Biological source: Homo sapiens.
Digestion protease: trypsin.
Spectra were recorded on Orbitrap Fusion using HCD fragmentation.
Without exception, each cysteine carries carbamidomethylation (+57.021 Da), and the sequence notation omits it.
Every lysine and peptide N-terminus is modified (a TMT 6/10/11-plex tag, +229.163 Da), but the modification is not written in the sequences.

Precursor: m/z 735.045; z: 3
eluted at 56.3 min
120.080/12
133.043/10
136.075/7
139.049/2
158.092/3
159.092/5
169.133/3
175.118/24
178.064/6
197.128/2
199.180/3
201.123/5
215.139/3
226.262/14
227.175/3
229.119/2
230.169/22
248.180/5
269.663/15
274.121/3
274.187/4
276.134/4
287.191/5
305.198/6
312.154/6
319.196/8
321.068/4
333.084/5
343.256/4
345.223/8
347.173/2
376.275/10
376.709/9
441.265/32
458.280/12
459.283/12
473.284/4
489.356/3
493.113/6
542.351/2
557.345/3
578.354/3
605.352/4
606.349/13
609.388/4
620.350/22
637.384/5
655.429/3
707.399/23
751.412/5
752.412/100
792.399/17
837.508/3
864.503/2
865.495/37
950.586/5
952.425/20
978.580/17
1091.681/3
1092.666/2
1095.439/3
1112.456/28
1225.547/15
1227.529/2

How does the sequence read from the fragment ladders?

With m/z 735.045 and charge 3+, the precursor has a neutral mass of 2202.113 Da.

Stepping through the y ions from the C-terminus, beginning from water plus a proton (19.018):
y1 175.118: +156.100 = R
y2 274.187: +99.069 = V
y3 345.223: +71.036 = A
y4 473.284: +128.061 = Q
y5 620.350: +147.066 = F
y7 792.399: +172.049 = perhaps D + G (order unknown)
y8 952.425: +160.026 = C(+57.02)
y9 1112.456: +160.031 = C(+57.02)
y10 1225.547: +113.091 = L/I
What remains between the final y ion and the whole peptide (MH+)? 977.57 = a gap that this step does not resolve

b series, read from the N-terminus, starting from a proton (1.007):
b1 287.191: +286.184 = G with the terminal +229.16
b3 441.265: +154.074 = perhaps G + P (order unknown)
b5 637.384: +196.119 = perhaps P + V (order unknown)
b6 752.412: +115.028 = D
b7 865.495: +113.083 = L/I
b8 978.580: +113.085 = L/I

Partial sequence: G{154.074}{196.119}DLLLCC{172.049}FQAVR. Each L may be isoleucine.

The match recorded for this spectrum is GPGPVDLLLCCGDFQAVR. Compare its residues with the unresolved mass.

154.074 = PG (calculated 154.074)
196.119 = PV (calculated 196.121)
172.049 = GD (calculated 172.048)
Peptide mass: 2202.113 Da (calculated).

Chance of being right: 99%
Fragment matches: {"imm. F": 120.080, "imm. C(cam)": 133.043, "y(1)-NH3": 158.092, "internal-PV-CO": 169.133, "y(1)": 175.118, "internal-PV": 197.128, "internal-LL-CO": 199.180, "internal-DL-CO": 201.123, "internal-LL": 227.175, "internal-DL": 229.119, "whole tag": 230.169, "internal-LC": 274.121, "y(2)": 274.187, "internal-FQ": 276.134, "b(1)": 287.191, "internal-PVD": 312.154, "internal-CC": 321.068, "internal-CGD": 333.084, "y(3)": 345.223, "internal-FQA": 347.173, "b(3)": 441.265, "y(4)": 473.284, "internal-CCGD": 493.113, "a(5)": 609.388, "y(5)": 620.350, "b(5)": 637.384, "b(6)": 752.412, "y(7)": 792.399, "b(7)": 865.495, "a(8)": 950.586, "y(8)": 952.425, "b(8)": 978.580, "y(9)-NH3": 1095.439, "y(9)": 1112.456, "y(10)": 1225.547}